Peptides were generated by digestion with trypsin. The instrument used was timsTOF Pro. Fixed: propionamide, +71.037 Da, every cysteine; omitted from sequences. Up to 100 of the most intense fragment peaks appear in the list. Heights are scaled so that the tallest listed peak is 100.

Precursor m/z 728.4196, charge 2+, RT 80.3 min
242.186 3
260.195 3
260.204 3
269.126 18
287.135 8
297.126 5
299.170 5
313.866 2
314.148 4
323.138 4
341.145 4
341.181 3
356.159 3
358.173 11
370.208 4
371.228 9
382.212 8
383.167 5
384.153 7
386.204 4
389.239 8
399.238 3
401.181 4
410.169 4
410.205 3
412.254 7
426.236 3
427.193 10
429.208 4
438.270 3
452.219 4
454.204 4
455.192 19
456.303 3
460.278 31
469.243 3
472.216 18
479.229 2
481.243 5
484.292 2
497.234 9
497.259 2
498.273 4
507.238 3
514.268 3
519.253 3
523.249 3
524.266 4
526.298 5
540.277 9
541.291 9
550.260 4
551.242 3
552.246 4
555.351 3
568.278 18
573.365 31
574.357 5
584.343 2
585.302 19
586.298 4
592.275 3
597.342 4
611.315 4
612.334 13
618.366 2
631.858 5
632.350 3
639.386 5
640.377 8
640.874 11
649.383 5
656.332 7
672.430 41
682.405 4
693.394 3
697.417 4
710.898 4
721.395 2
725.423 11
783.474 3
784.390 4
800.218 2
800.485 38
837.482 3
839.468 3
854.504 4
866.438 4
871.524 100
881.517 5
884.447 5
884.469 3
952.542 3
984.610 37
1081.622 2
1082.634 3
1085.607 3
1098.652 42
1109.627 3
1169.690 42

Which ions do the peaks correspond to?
[(242.186, "y2-18"), (260.195, "y2"), (269.126, "b3-18"), (287.135, "b3"), (299.170, "int ANI"), (314.148, "int QAN"), (341.145, "b4-17"), (358.173, "b4"), (370.208, "int ANIA"), (371.228, "y3-18"), (389.239, "y3"), (401.181, "int SQAN"), (412.254, "int IAQV"), (454.204, "b5-18"), (455.192, "b5-17"), (460.278, "y4"), (472.216, "b5"), (484.292, "y9-17(2+)"), (555.351, "y5-18"), (568.278, "b6-17"), (573.365, "y5"), (585.302, "b6"), (640.377, "y12-18(2+)"), (640.874, "y12-18(2+)+i"), (649.383, "y12(2+)"), (656.332, "b7"), (672.430, "y6"), (784.390, "b8"), (800.485, "y7"), (854.504, "y8-17"), (866.438, "b9-17"), (871.524, "y8"), (984.610, "y9"), (1081.622, "y10-17"), (1082.634, "y10-17+i"), (1098.652, "y10"), (1169.690, "y11")]

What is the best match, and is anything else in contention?
ASQANIAQVLAELK
ID confidence: confident